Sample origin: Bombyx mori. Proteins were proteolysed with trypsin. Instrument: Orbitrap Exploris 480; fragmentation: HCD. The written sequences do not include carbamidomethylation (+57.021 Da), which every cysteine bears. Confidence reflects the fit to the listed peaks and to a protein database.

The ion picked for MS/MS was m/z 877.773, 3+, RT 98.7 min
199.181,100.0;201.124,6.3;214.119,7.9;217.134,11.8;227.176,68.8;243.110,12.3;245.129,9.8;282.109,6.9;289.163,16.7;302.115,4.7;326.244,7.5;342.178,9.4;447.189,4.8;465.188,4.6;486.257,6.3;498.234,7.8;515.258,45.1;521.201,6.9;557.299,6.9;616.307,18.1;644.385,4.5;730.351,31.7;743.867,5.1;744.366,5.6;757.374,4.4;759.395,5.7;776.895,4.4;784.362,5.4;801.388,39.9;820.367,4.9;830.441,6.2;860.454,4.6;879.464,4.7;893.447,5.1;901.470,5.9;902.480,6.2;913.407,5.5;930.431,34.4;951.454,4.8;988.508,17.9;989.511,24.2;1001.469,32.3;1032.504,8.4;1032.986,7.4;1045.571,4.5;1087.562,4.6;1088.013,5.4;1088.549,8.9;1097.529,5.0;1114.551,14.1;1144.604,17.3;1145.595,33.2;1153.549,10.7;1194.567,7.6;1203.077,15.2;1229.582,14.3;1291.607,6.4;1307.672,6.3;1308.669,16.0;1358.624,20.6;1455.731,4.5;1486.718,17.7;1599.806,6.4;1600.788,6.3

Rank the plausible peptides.
#1 LIVNQYDWLKEDLAEANTPENR, probability 99%

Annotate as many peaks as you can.
y2+ (289.163), y4+ (515.258), y5+ (616.307), y6+ (730.351), y7+ (801.388), y8+ (930.431), y9+ (1001.469), y10+ (1114.551), y11+ (1229.582), y12+ (1358.624), y13+ (1486.718), y13++ (743.867), y14+ (1599.806), y15++ (893.447), y19++ (1153.549), y20++ (1203.077), b2+ (227.176), b3+ (326.244), b9+ (1145.595), b12++ (759.395), y4-NH3+ (498.234), y7-NH3+ (784.362), y8-NH3+ (913.407), y10-NH3+ (1097.529), y18-NH3++ (1088.013), y20-NH3++ (1194.567), a2+ (199.181), VN internal (214.119), NQ internal (243.110), DW internal (302.115), VNQ internal (342.178), LKED internal (486.257), NQYD internal (521.201), y13++ iso1 (744.366)
Likely interfering peptide: DSPFYGVSAADVLQER (2+), giving b4+ (447.189), y7+ (830.441), y9+ (988.508), y11+ (1144.604), y12+ (1307.672)